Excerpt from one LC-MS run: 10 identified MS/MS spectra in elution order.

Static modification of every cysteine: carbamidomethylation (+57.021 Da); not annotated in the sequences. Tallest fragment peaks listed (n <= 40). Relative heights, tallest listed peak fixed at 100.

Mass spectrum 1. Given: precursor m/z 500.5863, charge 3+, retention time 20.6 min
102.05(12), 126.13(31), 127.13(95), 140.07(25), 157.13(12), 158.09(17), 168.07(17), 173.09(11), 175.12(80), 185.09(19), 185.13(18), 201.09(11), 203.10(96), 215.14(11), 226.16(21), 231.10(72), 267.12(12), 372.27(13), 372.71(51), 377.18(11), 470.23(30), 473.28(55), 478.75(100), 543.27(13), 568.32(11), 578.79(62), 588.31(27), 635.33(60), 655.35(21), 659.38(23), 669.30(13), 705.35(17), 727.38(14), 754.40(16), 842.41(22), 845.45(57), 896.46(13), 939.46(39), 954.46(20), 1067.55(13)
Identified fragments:
y1 175.12
y5 473.28
y6 588.31
y7^2 372.71
y9^2 478.75
y10^2 543.27
y11^2 578.79
y12^2 635.33
b2 231.10
y1-NH3 158.09
y7-NH3 727.38
y8-NH3 842.41
y9-NH3 939.46
y9-NH3^2 470.23
a2 203.10
IA-CO internal 157.13
AE-CO internal 173.09
IA internal 185.13
AE internal 201.09
imm E 102.05
Shortlist:
1) TEIAEPDRDGGALR, probability 0.99
Precursor mass error: -0.3 ppm; Explained intensity: 64%; From protein: citrate synthase (unknown stereospecificity) (KCV87_17990, A0AA45L254); Residues: 22-35; Precursor neutral mass: 1498.737 Da; Residues the ladder does not order: T1-E2, P6-D7, G10-L13

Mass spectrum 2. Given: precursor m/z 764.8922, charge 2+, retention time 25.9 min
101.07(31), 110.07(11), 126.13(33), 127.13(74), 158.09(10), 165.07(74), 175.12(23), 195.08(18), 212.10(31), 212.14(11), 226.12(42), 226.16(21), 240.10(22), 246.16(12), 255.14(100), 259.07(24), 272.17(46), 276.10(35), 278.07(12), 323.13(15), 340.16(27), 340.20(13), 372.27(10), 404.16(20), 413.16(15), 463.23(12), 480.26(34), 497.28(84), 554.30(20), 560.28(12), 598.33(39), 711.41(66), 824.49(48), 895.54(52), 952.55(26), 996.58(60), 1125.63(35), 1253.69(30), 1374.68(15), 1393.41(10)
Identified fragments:
y1 175.12
y2 272.17
y4 497.28
y5 598.33
y6 711.41
y7 824.49
y8 895.54
y9 996.58
y10 1125.63
y11 1253.69
b2 276.10
b3 404.16
y1-NH3 158.09
y2-NH3 255.14
y4-NH3 480.26
y10-H2O^2 554.30
b2-CH4SO 212.10
b2-NH3 259.07
b3-CH4SO 340.16
PQ internal 226.12
imm Q 101.07
Shortlist:
1) M(+15.99)QQETAILTPQPR, probability 0.99
Precursor mass error: -1.1 ppm; Explained intensity: 67%; From protein: CmpX (KCV87_13805, A0AA45R6T4); Residues: 216-228; Precursor neutral mass: 1527.770 Da; Residues the ladder does not order: M1-Q2, P10-Q11

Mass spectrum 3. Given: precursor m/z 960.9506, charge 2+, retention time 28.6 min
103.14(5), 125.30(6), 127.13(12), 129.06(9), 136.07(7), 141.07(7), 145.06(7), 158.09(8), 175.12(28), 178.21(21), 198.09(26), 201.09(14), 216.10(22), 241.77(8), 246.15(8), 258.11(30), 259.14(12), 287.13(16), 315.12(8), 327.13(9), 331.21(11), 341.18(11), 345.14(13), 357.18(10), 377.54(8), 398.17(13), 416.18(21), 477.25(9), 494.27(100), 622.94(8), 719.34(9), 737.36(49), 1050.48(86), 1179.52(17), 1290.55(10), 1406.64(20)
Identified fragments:
y1 175.12
y3 331.21
y4 494.27
y6 737.36
y9 1050.48
y10 1179.52
y12 1406.64
b3 216.10
b4 287.13
b5 416.18
y1-NH3 158.09
y6-H2O 719.34
y11-NH3 1290.55
b2-H2O 141.07
b3-H2O 198.09
b5-H2O 398.17
a4 259.14
GA internal 129.06
SG internal 145.06
AE internal 201.09
QE internal 258.11
TDQ-H2O internal 327.13
TDQ internal 345.14
VQE internal 357.18
imm Y 136.07
Shortlist:
1) ASGAEVVQEPTDQDYGVR, probability 0.99
Precursor mass error: +0.3 ppm; Explained intensity: 84%; From protein: VOC family protein (KCV87_27980, A0AA45L4E7); Residues: 99-116; Precursor neutral mass: 1919.887 Da; Residues the ladder does not order: A1-G3, V7-Q8, P10-D12, Q13-D14, G16-V17

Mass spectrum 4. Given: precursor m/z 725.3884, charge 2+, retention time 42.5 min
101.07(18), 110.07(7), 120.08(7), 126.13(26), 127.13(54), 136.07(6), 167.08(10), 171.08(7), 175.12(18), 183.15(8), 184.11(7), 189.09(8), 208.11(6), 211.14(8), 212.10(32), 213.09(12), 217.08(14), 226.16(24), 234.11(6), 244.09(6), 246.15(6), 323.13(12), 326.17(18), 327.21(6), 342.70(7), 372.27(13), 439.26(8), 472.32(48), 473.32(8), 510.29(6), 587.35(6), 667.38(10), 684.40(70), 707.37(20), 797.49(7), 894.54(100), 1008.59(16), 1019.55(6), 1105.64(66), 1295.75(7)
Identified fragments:
y1 175.12
y2 246.15
y4 472.32
y5 587.35
y6 684.40
y6^2 342.70
y7 797.49
y8 894.54
y9 1008.59
y10 1105.64
b2 217.08
y6-NH3 667.38
y8-NH3^2 439.26
a2 189.09
PL-CO internal 183.15
PN-CO internal 184.11
PL internal 211.14
PN internal 212.10
PD internal 213.09
DQ internal 244.09
LPD internal 326.17
PDLLA internal 510.29
imm Q 101.07
Shortlist:
1) TDQPNPLPDLLAR, probability 0.99
Precursor mass error: -0.1 ppm; Explained intensity: 69%; From protein: Class I SAM-dependent methyltransferase (KCV87_00530, A0AA45R4I9); Residues: 2-14; Precursor neutral mass: 1448.762 Da; Residues the ladder does not order: T1-D2

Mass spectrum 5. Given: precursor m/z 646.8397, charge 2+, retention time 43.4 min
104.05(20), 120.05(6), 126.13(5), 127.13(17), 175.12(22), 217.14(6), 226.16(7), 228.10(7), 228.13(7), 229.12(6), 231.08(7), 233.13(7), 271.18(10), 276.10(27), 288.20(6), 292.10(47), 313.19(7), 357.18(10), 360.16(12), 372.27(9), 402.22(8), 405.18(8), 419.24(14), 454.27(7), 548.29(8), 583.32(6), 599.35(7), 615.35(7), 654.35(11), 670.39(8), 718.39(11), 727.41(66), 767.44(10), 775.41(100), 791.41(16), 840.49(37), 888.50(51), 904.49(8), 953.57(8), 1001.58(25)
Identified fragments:
y1 175.12
y2 288.20
y3 419.24
y4 548.29
y6 718.39
y7 775.41
y8 888.50
y9 1001.58
b3 292.10
b4 405.18
y2-NH3 271.18
y3-NH3 402.22
b3-CH4SO 228.10
GAV internal 228.13
VE internal 229.12
GAVE internal 357.18
VEM internal 360.16
imm M 104.05
Shortlist:
1) SGM(+15.99)LLGAVEMLR, probability 0.99
Precursor mass error: +1.6 ppm; Explained intensity: 56%; From protein: Amidohydrolase family protein (KCV87_20860, A0AA45L359); Residues: 103-114; Precursor neutral mass: 1291.665 Da; Residues the ladder does not order: S1-M3, A7-V8

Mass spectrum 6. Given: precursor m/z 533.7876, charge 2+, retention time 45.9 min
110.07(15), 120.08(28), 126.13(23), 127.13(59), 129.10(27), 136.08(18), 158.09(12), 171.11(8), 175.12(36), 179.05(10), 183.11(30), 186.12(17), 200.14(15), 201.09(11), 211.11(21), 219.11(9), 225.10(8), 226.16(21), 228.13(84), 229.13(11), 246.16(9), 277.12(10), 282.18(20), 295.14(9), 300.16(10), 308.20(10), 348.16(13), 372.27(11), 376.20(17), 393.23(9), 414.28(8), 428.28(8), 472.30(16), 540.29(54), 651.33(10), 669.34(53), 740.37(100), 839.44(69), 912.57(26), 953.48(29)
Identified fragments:
y1 175.12
y2 246.16
y3 393.23
y4 540.29
y5 669.34
y6 740.37
y7 839.44
y8 953.48
b2 228.13
y1-NH3 158.09
y2-NH3 229.13
y3-NH3 376.20
y5-H2O 651.33
b2-NH3 211.11
a2 200.14
VA internal 171.11
AE internal 201.09
FA internal 219.11
EF internal 277.12
FF internal 295.14
VAE internal 300.16
AEF internal 348.16
imm F 120.08
Shortlist:
1) LNVAEFFAR, probability 0.99
Precursor mass error: -0.1 ppm; Explained intensity: 66%; From protein: Pentalenene synthase (KCV87_01325, A0AA45L741); Residues: 45-53; Precursor neutral mass: 1065.561 Da; Residues the ladder does not order: none

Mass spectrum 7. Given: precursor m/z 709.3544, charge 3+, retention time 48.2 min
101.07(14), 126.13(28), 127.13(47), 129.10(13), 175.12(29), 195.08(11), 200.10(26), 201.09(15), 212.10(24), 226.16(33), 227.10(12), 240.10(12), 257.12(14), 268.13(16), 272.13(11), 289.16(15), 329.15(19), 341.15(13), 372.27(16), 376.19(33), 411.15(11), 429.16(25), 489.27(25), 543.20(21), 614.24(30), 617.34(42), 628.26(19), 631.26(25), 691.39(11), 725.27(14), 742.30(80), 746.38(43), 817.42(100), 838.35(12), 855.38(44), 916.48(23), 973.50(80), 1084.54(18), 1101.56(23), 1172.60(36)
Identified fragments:
y1 175.12
y2 289.16
y3 376.19
y4 489.27
y5 617.34
y6 746.38
y7 817.42
y8 916.48
y9 973.50
y10 1101.56
y11 1172.60
b2 212.10
b3 341.15
b5 543.20
b6 614.24
b7 742.30
b8 855.38
y2-NH3 272.13
y10-NH3 1084.54
b2-NH3 195.08
b4-NH3 411.15
b7-NH3 725.27
b8-NH3 838.35
AQ internal 200.10
AE internal 201.09
PE internal 227.10
AQG internal 257.12
AEQ internal 329.15
PESD internal 429.16
PESDAQ internal 628.26
imm Q 101.07
Shortlist:
1) NPESDAQLVAQGVAEQLSNR, probability 0.99
Precursor mass error: +0.7 ppm; Explained intensity: 81%; From protein: Small ribosomal subunit protein uS3 (rpsC, A0AA45L2V8); Residues: 107-126; Precursor neutral mass: 2125.041 Da; Residues the ladder does not order: N1-P2, S4-D5

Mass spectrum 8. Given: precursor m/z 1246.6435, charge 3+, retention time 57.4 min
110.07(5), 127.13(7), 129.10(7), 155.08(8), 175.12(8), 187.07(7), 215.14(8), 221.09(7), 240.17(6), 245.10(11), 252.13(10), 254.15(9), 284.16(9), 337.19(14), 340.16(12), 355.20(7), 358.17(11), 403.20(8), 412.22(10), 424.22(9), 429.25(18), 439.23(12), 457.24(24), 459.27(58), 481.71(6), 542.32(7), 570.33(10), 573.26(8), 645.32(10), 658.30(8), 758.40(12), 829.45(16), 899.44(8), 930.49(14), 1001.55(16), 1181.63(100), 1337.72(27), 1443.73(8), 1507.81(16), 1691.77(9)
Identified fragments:
y1 175.12
y5 459.27
y7 645.32
y8 758.40
y9 829.45
y10 930.49
y11 1001.55
b5 358.17
b6 457.24
b7 570.33
y13-CH4SO 1181.63
y15-CH4SO 1337.72
y17-CH4SO 1507.81
b5-H2O 340.16
b6-H2O 439.23
a6 429.25
PGV internal 254.15
TPGV internal 355.20
Shortlist:
1) TGAAGVIVGYGYTPGVTTSDSVLGIGVPM(+15.99)ATAIADAAAAR, probability 0.85
Precursor mass error: +2.8 ppm; Explained intensity: 68%; From protein: GuaB3 family IMP dehydrogenase-related protein (KCV87_23315, A0AA45L2Q8); Residues: 213-252; Precursor neutral mass: 3736.909 Da; Residues the ladder does not order: T1-G5, V8-M29, A34-D35

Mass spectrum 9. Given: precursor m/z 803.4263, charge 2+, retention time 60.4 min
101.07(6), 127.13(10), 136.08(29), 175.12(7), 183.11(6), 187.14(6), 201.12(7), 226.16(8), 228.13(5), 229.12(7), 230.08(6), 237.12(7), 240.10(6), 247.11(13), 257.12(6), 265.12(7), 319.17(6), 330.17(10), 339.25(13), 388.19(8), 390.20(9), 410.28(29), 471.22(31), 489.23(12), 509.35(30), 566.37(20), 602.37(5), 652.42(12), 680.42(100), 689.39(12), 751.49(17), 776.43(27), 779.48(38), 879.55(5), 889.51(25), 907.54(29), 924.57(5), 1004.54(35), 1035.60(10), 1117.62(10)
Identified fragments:
y1 175.12
y3 319.17
y7 689.39
y8 776.43
y9 889.51
y10 1004.54
y11 1117.62
b3 388.19
b4 489.23
b4-H2O 471.22
VAG internal 228.13
TLD internal 330.17
imm Q 101.07
imm Y 136.08
Shortlist:
1) (-17.03)-QLYTLDLSSLVAGSR, probability 0.99
Precursor mass error: -1.8 ppm; Explained intensity: 35%; From protein: ATP-dependent Clp protease ATP-binding subunit (KCV87_18850, A0AA45R1E7); Residues: 243-257; Precursor neutral mass: 1604.838 Da; Residues the ladder does not order: Q1-Y3, S9-A12, G13-S14

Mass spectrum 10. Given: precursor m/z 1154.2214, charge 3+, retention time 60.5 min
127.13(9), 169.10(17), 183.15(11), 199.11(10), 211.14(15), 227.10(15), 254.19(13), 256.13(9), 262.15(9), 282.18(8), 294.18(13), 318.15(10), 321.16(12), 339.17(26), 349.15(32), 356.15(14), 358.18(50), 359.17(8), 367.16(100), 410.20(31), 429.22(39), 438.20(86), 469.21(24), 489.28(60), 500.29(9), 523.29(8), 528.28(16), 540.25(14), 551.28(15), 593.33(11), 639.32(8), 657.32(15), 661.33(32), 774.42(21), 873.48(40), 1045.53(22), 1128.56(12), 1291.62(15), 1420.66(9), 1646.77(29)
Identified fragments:
y2 262.15
y4 489.28
y6 661.33
y7 774.42
y8 873.48
y10 1045.53
b4 367.16
b5 438.20
b6 551.28
y3-H2O 358.18
y11-CH4SO 1128.56
y12-CH4SO 1291.62
y15-CH4SO 1646.77
b4-H2O 349.15
a4 339.17
a5 410.20
a6 523.29
PA internal 169.10
PL-CO internal 183.15
TP internal 199.11
PL internal 211.14
EP internal 227.10
ASP internal 256.13
PAI internal 282.18
M(+15.99)AV internal 318.15
PEE internal 356.15
PLM(+15.99)A internal 429.22
PLM(+15.99)AV internal 528.28
PLM(+15.99)AVE internal 657.32
Shortlist:
1) (-17.03)-QASPAILEPLM(+15.99)AVEVTTPEEYM(+15.99)GDVIGDLNSR, probability 0.90
Precursor mass error: -0.1 ppm; Explained intensity: 85%; From protein: Elongation factor G (fusA, A0AA45L2V1); Residues: 602-633; Precursor neutral mass: 3459.642 Da; Residues the ladder does not order: Q1-P4, L7-M22, G23-D24, G27-D28, L29-N30, S31-R32

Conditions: The sample is from Actinosynnema pretiosum. Mycelial lysate incubated with probe, UV 365 nm crosslinking, click to biotin-azide, streptavidin enrichment, on-bead trypsin digestion, TMT 126 (dead-YNE) / 127 (QG-YNE) labelling; nanoLC PepMap C18, Orbitrap Fusion Lumos. Conditions of this sample: strain: ATCC 31280; material: mycelium cell lysate; genotype: wild type; extract: photoaffinity probe pull-down, streptavidin enrichment; tmt mix: dead-YNE control probe (126) and QG-YNE AP-3 probe (127). Protease: trypsin. Which instrument and fragmentation? Orbitrap Fusion Lumos and HCD.